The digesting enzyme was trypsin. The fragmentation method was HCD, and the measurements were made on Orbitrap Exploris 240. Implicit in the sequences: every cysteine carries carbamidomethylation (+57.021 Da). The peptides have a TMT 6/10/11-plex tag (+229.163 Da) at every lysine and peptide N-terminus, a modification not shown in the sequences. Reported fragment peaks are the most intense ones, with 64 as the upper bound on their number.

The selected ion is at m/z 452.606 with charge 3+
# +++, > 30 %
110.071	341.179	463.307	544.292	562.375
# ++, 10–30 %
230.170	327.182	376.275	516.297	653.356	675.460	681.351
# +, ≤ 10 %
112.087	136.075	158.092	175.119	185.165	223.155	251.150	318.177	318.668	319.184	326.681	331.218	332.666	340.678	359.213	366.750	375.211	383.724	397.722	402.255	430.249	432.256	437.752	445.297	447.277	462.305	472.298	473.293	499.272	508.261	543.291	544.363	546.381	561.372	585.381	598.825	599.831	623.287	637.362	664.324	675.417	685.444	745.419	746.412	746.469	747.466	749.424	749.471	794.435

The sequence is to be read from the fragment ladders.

A precursor at m/z 452.606 with charge 3+ means a neutral mass of 1354.796 Da.

From a start of water plus a proton (19.018), the y ions read from the C-terminal end:
y1 376.275: +357.257 = K(+229.16)
y2 463.307: +87.032 = S
y3 562.375: +99.068 = V
y4 675.460: +113.085 = L/I
MH+ - last y ion: 680.34 = unidentified residues

The b ions, taken from the N-terminus, build up from a proton (1.007):
b1 359.213: +358.206 = E with the terminal +229.16
b2 430.249: +71.036 = A
b3 544.292: +114.043 = N
b4 681.351: +137.059 = H
b5 794.435: +113.084 = L/I
Step from the last b ion to MH+ less water: 543.36 = unidentified residues

Match: EANHLVSK, calculated mass 1354.797 Da. Note that the steps do not separate L from I.

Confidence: near certain
Peak assignments:
110.071  imm(H)
223.155  y2-H2O^2
230.170  intact tag
251.150  internal-HL
331.218  a1
332.666  b4-NH3^2
341.179  b4^2
359.213  b1
376.275  y1
397.722  b5^2
402.255  a2
430.249  b2
445.297  y2-H2O
463.307  y2
516.297  a3
544.292  b3
544.363  y3-H2O
562.375  y3
653.356  a4
664.324  b4-NH3
675.460  y4
681.351  b4
794.435  b5